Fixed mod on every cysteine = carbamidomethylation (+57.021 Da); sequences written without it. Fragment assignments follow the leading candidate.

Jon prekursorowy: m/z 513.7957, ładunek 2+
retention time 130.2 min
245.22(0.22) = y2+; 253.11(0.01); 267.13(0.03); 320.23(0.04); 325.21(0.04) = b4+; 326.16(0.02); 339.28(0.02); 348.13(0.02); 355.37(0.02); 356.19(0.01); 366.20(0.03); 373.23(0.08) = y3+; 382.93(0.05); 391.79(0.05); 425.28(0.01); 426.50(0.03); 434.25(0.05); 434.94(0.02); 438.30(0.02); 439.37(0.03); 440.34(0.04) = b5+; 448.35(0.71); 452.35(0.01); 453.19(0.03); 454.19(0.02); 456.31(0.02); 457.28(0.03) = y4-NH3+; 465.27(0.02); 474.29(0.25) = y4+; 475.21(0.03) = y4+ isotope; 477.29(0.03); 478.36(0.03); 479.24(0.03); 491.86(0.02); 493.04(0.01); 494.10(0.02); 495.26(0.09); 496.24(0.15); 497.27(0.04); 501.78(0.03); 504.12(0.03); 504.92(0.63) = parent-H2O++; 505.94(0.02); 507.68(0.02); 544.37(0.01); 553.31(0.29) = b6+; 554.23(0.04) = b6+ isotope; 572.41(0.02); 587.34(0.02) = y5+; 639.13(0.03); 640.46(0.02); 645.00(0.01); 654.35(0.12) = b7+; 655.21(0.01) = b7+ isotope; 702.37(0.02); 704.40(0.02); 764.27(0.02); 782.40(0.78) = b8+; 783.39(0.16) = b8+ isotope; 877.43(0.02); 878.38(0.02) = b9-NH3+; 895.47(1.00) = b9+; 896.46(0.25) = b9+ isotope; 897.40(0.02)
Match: APGVDLTQLL (confident)
Modifications: none
Molecular formula: C46H79N11O15
Calculated monoisotopic mass: 1025.5757 Da
Precursor error: +1.1 ppm
Explained intensity: 67%
Cleavages seen: 6 of 9
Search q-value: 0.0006
Protein match: Keratin, type I cytoskeletal 10 (KRT10, P13645)
Residues: 309-318
Protein's organism: Homo sapiens
Precursor neutral mass: 1025.577 Da
Peptide ends: one end was not made by the enzyme
Order not shown by the fragments: A1-V4

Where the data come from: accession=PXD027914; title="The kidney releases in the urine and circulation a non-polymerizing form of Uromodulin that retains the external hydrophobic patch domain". The sample was prepared from Homo sapiens. Recorded for this sample: method: Orbitrap Fusion Lumos, chymotrypsin digest, CID. Protease for the digest: chymotrypsin. Fragmentation used: CID. Fragments were measured at unit resolution, so match them within 0.5 m/z.